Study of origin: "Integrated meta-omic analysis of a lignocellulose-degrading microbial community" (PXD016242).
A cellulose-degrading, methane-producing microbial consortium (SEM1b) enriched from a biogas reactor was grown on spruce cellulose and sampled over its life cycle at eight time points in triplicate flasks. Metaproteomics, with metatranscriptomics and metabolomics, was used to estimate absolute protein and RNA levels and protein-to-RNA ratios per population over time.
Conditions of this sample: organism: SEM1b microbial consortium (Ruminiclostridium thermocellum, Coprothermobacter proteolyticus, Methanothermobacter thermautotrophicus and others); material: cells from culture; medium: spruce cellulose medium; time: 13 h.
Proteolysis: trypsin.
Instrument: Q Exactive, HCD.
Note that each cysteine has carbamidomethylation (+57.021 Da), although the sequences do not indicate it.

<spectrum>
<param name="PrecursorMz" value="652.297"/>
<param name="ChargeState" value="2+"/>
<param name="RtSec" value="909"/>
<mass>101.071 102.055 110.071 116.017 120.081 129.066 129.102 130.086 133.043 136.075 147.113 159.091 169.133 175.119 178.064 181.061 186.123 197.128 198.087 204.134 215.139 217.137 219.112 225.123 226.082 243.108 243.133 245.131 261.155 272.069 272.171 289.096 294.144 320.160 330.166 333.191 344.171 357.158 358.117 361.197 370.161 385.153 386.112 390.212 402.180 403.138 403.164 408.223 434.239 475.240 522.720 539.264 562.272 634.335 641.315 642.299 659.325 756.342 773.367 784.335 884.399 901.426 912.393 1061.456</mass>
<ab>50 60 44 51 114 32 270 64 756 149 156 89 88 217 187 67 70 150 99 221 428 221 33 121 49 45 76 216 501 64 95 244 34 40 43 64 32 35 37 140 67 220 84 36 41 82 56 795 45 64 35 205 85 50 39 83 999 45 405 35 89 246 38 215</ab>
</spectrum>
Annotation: 175.119 [y1], 361.197 [y2], 475.240 [y3], 562.272 [y4], 659.325 [y5], 330.166 [y5²⁺], 773.367 [y6], 901.426 [y7], 1061.456 [y8], 243.133 [b2], 403.164 [b3], 344.171 [y2-NH3], 641.315 [y5-H2O], 642.299 [y5-NH3], 756.342 [y6-NH3], 884.399 [y7-NH3], 522.720 [y8-NH3²⁺], 225.123 [b2-H2O], 385.153 [b3-H2O], 102.055 [a1], 215.139 [a2], 402.180 [internal LCQ], 403.138 [internal CQN], 101.071 [Imm-Q], 133.043 [Imm-C(cam)], 159.091 [Imm-W]
Assignment: ELCQNPSNWR (confidence 99%)
Molecular formula: C54H82N18O18S
Explained intensity: 50%
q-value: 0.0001
Source protein: Carbamoyl phosphate synthase small chain (carA, A3DE05)